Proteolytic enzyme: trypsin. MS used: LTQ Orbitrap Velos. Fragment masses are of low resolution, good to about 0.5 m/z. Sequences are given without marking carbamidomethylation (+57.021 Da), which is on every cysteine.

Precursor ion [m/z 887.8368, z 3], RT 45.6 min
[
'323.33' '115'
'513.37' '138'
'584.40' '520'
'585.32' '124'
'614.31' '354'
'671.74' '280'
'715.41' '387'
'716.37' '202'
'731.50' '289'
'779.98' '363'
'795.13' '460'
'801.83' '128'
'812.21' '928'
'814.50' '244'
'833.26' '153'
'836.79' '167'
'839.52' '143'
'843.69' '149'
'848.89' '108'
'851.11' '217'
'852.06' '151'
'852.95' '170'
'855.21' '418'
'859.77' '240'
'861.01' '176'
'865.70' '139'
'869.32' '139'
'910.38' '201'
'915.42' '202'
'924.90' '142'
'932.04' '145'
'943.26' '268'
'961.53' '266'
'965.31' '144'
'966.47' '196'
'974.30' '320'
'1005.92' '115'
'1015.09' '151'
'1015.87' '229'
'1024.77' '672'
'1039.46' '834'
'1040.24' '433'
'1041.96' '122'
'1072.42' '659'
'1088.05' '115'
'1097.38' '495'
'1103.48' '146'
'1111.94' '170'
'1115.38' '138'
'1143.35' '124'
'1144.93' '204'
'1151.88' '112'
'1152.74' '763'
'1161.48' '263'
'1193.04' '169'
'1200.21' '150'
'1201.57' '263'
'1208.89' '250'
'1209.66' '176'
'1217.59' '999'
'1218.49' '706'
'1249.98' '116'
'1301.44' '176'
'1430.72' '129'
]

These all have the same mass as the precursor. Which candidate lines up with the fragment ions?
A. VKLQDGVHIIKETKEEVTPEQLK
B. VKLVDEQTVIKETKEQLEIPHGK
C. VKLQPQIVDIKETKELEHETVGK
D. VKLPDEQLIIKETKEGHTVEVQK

A - VKLQDGVHIIKETKEEVTPEQLK.

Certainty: 99%
Peak assignments: 1217.59 (y21²⁺); 812.21 (y21³⁺); 1039.46 (y18²⁺); 1024.77 (b18²⁺); 1072.42 (y9); 584.40 (b5); 1097.38 (y19²⁺); 855.21 (y22³⁺); 715.41 (y6); 779.98 (y13²⁺); 614.31 (y5); 974.30 (b17²⁺); 731.50 (b13²⁺); 943.26 (y8); 961.53 (y16²⁺); 1201.57 (b21²⁺); 1161.48 (y20²⁺); 814.50 (y7); 851.11 (b15-H2O²⁺); 716.37 (y6 iso1); 836.79 (y14²⁺); 1103.48 (b10); 924.90 (b16²⁺); 1430.72 (y12); 585.32 (b5 iso1)